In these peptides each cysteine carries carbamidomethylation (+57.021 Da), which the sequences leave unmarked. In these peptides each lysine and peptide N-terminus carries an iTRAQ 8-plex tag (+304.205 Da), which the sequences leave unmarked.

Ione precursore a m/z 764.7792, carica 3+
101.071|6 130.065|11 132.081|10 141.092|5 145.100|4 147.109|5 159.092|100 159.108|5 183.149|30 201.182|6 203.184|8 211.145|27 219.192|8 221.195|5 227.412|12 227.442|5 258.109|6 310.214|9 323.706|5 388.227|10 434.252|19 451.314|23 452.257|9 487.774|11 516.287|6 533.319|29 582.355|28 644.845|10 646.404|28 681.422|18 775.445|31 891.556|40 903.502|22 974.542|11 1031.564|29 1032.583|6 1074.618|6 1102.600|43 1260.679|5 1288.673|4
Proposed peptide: EVLEQAGAWIPLVMK
Estimated probability: 99%
Not ruled out: none
Modifications: only the fixed ones
Elemental formula: C92[13C]14H174N24[15N]2O27S
Calculated mass: 2291.3173 Da
Precursor mass error: -0.7 ppm
Annotated peaks: 451.314 y1; 582.355 y2; 681.422 y3; 891.556 y5; 434.252 b1; 533.319 b2; 646.404 b3; 775.445 b4; 903.502 b5; 974.542 b6; 1031.564 b7; 1102.600 b8; 1288.673 b9; 1260.679 a9; 183.149 int(IP-CO); 211.145 int(IP); 258.109 int(EQ); 101.071 immonium Q; 159.092 immonium W

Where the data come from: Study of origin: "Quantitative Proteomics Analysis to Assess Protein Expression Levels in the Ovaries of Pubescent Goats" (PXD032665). Origin (species): Capra hircus. The peptides result from digestion with trypsin. The instrument used was Q Exactive HF.